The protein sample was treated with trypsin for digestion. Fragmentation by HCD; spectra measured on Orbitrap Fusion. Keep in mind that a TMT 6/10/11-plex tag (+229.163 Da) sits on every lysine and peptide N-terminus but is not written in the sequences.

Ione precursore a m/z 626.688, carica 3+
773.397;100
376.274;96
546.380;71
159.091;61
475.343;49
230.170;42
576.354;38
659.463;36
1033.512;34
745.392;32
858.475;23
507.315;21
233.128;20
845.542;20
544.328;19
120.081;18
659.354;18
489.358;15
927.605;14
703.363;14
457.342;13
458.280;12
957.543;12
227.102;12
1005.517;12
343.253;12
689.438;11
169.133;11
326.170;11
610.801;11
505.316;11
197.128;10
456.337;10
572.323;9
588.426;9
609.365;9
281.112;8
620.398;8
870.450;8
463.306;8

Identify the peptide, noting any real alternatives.
* LDNSNPYWLAVK, probability 0.99

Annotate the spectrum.
ion	m/z
y1	376.274
y2	475.343
y3	546.380
y4	659.463
y5	845.542
b1	343.253
b2	458.280
b3	572.323
b4	659.354
b5	773.397
b6	870.450
b7	1033.512
a3	544.328
a7	1005.517
immonium W	159.091
whole tag	230.170

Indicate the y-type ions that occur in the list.
y1, y2, y3, y4 and y5.